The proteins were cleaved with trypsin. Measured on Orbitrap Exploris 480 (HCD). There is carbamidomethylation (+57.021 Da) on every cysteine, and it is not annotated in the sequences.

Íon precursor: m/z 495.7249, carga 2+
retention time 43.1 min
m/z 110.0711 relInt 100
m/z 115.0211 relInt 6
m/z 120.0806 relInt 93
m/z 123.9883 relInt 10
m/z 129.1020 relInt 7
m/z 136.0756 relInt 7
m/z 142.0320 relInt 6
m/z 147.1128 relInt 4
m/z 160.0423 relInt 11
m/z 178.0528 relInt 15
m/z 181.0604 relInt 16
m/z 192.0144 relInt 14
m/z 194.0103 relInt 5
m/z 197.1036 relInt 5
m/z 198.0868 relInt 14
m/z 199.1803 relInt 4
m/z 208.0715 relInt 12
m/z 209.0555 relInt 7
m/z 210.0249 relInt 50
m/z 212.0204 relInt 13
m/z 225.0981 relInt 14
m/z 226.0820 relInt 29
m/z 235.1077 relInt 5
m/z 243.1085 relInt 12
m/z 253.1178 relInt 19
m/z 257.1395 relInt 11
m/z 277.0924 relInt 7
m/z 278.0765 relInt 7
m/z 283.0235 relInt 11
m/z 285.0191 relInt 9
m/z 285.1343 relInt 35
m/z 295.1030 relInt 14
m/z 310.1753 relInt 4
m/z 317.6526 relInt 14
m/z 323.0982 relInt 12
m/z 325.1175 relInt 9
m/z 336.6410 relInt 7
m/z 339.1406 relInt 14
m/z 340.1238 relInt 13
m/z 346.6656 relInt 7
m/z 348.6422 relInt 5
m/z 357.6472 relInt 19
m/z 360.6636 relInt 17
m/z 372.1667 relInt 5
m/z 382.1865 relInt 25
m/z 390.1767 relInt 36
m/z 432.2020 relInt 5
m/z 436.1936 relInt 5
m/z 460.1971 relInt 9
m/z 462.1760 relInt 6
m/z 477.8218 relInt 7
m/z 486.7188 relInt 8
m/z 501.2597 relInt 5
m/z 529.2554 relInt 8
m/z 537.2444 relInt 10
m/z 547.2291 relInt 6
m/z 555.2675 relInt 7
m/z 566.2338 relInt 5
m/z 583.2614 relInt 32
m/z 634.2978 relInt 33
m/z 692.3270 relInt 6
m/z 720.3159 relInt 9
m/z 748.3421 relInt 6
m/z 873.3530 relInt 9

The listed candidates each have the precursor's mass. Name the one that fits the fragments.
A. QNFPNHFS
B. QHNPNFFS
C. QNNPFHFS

C, that is, QNNPFHFS.

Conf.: 99%
What each peak is:
mz,ion
110.0711,immonium H
120.0806,immonium F
225.0981,b2-18
226.0820,b2-17
235.1077,y2-18
243.1085,b2
253.1178,y2
257.1395,int. FH-28
285.1343,int. FH
317.6526,y5^2
339.1406,b3-18
340.1238,b3-17
360.6636,b6-18^2
372.1667,y3-18
382.1865,int. PFH
390.1767,y3
432.2020,int. FHF
436.1936,b4-18
486.7188,p-18^2
529.2554,int. PFHF
537.2444,y4
583.2614,b5-18
634.2978,y5
720.3159,b6-18
748.3421,y6